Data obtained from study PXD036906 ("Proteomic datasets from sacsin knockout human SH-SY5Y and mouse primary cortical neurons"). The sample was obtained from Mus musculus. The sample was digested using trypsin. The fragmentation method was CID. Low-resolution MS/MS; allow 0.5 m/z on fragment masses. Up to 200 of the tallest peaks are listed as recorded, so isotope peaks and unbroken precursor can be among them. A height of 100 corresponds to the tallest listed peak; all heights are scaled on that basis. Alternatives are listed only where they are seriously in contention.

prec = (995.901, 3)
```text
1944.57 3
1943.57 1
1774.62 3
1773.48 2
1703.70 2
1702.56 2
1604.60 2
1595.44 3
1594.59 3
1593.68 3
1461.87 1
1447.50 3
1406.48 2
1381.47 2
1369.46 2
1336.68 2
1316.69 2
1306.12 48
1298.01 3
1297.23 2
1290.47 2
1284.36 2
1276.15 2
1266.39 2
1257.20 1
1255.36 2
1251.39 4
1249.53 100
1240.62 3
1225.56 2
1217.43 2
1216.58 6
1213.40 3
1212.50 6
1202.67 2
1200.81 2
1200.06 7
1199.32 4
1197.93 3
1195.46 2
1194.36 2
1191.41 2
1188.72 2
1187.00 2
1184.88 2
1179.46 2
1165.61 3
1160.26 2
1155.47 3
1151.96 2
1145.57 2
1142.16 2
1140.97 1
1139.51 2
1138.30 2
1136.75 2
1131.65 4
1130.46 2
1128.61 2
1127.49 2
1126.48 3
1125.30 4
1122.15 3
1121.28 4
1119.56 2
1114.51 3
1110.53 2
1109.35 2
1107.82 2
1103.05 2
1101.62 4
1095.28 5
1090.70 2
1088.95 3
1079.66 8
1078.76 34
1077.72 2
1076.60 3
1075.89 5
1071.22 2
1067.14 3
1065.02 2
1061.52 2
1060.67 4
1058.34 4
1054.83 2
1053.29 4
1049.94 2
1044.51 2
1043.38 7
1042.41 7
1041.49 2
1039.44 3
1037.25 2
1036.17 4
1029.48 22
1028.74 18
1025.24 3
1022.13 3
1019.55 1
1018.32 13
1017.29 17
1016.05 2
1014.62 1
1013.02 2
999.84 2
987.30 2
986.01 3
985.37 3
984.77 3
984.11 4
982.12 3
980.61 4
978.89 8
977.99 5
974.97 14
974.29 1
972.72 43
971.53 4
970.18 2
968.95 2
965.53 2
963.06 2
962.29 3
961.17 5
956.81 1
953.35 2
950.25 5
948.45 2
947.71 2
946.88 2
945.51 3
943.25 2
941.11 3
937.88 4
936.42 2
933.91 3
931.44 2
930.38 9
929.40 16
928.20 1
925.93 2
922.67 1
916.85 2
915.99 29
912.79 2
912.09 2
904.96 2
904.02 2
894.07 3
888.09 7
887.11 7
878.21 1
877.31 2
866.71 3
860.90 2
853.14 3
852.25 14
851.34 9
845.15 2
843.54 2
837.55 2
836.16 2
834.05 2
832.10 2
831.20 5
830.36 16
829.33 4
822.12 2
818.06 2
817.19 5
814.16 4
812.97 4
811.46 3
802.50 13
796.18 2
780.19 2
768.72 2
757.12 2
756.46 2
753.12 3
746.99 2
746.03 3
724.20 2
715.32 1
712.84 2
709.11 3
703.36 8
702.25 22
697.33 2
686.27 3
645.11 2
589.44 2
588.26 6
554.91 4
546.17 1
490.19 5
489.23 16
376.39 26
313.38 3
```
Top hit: [TMT6plex]-EGVC[Carbamidomethyl]AASLPTTMGVVAGILVQNVLK[TMT6plex], 0.99
Elemental formula: C126[13C]8H231N31[15N]2O38S2
Explained intensity: 47%
Cleavages seen: 14 of 24
Species: Mus musculus
Neutral mass: 2984.681 Da
Order not fixed by the main ion series: E1-A6, S7-L8, T10-M12, G13-V14, A16-G17
Labelled peaks: 489.23 (y_2), 588.26 (y_3), 702.25 (y_4), 830.36 (y_5), 929.40 (y_6), 1042.41 (y_7), 817.19 (b_6), 1017.29 (b_8), 1114.51 (b_9), 1447.50 (b_12), 802.50 (b_14^2+), 852.25 (b_15^2+), 915.99 (b_17^2+), 972.72 (b_18^2+), 1029.48 (b_19^2+), 1078.76 (b_20^2+), 1249.53 (b_23^2+), 1306.12 (b_24^2+), 490.19 (y_2 M+1), 589.44 (y_3 M+1), 703.36 (y_4 M+1), 818.06 (b_6 M+1), 831.20 (y_5 M+1), 930.38 (y_6 M+1), 1018.32 (b_8 M+1)